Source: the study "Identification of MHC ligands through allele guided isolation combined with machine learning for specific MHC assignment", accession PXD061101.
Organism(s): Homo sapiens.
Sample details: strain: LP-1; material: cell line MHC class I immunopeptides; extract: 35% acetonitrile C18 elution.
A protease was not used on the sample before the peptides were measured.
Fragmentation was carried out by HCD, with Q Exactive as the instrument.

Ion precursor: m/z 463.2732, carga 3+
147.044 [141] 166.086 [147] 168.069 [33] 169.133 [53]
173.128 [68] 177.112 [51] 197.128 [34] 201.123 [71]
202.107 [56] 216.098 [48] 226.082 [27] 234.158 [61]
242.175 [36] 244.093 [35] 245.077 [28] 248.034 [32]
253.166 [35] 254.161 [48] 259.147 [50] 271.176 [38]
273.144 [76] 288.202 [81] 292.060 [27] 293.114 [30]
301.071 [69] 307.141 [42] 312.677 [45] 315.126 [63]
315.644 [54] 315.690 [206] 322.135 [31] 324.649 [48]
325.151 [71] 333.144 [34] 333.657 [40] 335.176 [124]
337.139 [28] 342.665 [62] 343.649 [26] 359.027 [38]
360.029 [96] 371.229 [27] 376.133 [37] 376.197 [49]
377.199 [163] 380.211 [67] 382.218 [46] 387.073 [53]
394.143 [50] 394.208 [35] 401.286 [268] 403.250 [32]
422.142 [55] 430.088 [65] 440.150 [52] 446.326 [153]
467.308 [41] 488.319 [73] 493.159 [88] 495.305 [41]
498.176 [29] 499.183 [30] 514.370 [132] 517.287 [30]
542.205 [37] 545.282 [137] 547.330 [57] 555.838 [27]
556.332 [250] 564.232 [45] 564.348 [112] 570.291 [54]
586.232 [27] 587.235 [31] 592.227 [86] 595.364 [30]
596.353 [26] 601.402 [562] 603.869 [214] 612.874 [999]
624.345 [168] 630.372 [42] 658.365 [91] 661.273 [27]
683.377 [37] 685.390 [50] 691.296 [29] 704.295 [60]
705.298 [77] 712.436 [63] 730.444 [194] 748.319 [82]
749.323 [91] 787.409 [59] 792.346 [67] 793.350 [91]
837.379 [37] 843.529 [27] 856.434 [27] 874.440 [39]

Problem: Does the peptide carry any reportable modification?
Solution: Nope.

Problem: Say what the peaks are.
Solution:
- 288.20: y(2)
- 401.29: y(3)
- 514.37: y(4)
- 601.40: y(5)
- 730.44: y(6)
- 843.53: y(7)
- 564.35: y(9)++
- 612.87: y(10)++
- 545.28: b(4)
- 273.14: b(4)++
- 658.37: b(5)
- 787.41: b(6)
- 394.21: b(6)++
- 874.44: b(7)
- 271.18: y(2)-NH3
- 712.44: y(6)-H2O
- 555.84: y(9)-NH3++
- 603.87: y(10)-H2O++
- 856.43: b(7)-H2O
- 517.29: a(4)
- 630.37: a(5)
- 382.22: internal-PRQ
- 495.31: internal-PRQL
- 624.35: internal-PRQLE

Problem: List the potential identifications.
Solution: YPRQLESLIRL, secure, 99%